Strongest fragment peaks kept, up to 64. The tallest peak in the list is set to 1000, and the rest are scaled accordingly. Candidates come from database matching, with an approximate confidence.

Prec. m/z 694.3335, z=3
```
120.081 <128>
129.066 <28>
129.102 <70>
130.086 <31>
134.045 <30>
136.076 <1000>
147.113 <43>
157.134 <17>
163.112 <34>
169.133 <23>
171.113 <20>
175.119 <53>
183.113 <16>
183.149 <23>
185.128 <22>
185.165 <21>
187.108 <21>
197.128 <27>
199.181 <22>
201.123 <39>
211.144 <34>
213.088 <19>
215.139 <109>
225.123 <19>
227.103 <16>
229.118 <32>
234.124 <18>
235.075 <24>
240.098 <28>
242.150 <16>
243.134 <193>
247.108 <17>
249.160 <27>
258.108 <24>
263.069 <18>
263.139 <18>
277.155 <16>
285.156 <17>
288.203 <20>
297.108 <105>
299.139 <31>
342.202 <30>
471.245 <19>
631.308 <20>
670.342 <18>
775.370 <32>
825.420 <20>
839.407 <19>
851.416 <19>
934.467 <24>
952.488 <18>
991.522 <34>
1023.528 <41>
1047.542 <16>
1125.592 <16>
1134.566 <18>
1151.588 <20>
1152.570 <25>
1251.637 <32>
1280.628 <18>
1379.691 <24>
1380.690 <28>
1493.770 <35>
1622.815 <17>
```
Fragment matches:
  134.045 y1
  297.108 y2
  243.134 b2
  342.202 b3
  471.245 b4
  670.342 b6
  991.522 b9
  1251.637 b11
  1493.770 b13
  225.123 b2-H2O
  215.139 a2
  157.134 internal AL-CO
  185.128 internal AL
  201.123 internal EV-CO
  229.118 internal EV
  240.098 internal EQ-H2O
  249.160 internal YL-CO
  258.108 internal EQ
  277.155 internal YL
  631.308 internal PYLEQ
  136.076 immonium Y
Matches:
1) IEVEQALAHPYLEQYYD (99%)
Modified residues: none
Matched intensity: 61%
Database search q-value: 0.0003
Source protein: Mitogen-activated protein kinase 1 (MAPK1, P28482)
Protein's organism: Homo sapiens
Precursor neutral mass: 2079.979 Da
Peptide ends: one end was not made by the enzyme

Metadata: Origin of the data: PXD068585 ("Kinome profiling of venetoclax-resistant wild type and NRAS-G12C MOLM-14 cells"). In terms of species, the sample is from Homo sapiens. Conditions of this sample: strain: MOLM-14; material: cells; genotype: NRAS G12C; extract: multiplexed kinase inhibitor bead enrichment. Cleaved with trypsin. Which instrument and fragmentation? Q Exactive HF and HCD.